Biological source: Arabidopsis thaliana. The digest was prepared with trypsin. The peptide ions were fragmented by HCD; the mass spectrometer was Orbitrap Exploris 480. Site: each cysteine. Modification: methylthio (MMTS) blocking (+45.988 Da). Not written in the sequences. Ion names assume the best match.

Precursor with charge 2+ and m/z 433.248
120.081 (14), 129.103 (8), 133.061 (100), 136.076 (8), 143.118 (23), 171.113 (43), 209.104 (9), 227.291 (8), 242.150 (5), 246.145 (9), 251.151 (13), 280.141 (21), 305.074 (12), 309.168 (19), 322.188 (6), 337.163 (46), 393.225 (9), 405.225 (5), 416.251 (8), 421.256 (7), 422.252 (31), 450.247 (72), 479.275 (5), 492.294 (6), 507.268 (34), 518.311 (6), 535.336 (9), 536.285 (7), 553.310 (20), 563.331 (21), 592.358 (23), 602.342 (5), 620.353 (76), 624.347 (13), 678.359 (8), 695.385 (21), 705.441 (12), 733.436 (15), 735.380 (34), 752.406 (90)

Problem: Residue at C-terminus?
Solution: N = asparagine.

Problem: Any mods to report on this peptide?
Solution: No, there is none to report.

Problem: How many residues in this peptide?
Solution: It has 9 residues.

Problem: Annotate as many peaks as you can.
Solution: 133.061 = y(1) | 246.145 = y(2) | 416.251 = y(4) | 553.310 = y(5) | 624.347 = y(6) | 695.385 = y(7) | 752.406 = y(8) | 171.113 = b(2) | 242.150 = b(3) | 450.247 = b(5) | 563.331 = b(6) | 620.353 = b(7) | 733.436 = b(8) | 536.285 = y(5)-NH3 | 678.359 = y(7)-NH3 | 735.380 = y(8)-NH3 | 602.342 = b(7)-H2O | 143.118 = a(2) | 422.252 = a(5) | 535.336 = a(6) | 592.358 = a(7) | 705.441 = a(8) | 209.104 = int(AH) | 251.151 = int(HL) | 280.141 = int(AAH) | 322.188 = int(AHL) | 337.163 = int(GAAH) | 393.225 = int(AAHL) | 421.256 = int(HLGL)

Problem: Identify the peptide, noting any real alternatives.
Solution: LGAAHLGLN [secure]

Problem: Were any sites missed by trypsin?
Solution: None present.

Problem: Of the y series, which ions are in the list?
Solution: y1, y2, y4, y5, y6, y7 and y8.

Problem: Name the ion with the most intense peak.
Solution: Ion y(1) is the peak at m/z 133.061: the last residue (N), charge 1+.

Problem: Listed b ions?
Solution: b2, b3, b5, b6, b7 and b8.